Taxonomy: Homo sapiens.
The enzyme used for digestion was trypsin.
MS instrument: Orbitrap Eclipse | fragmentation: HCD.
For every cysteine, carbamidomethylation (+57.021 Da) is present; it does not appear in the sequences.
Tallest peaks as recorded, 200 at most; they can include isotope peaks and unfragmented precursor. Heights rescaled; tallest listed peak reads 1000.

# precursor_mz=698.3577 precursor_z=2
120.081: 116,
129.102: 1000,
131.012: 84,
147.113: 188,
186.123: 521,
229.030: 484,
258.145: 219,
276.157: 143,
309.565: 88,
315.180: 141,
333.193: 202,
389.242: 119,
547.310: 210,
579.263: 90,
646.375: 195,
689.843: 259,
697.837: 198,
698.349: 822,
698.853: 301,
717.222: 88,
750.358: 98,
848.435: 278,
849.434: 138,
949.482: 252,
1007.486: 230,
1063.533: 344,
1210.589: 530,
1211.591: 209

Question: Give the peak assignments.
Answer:
m/z 147.113: y1
m/z 276.157: y2
m/z 389.242: y3
m/z 547.310: y5
m/z 646.375: y6
m/z 848.435: y8
m/z 949.482: y9
m/z 1063.533: y10
m/z 1210.589: y11
m/z 186.123: b2
m/z 333.193: b3
m/z 1007.486: b10
m/z 129.102: y1-18
m/z 258.145: y2-18
m/z 315.180: b3-18
m/z 689.843: p-17^2
m/z 120.081: Imm-F
m/z 849.434: y8 isotope
m/z 1211.591: y11 isotope

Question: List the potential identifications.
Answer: GKFNTSDVSAIEK (confident)

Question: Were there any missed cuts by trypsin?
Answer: 1 skipped, after K2.

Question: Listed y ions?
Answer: y1, y2, y3, y5, y6, y8, y9, y10 and y11.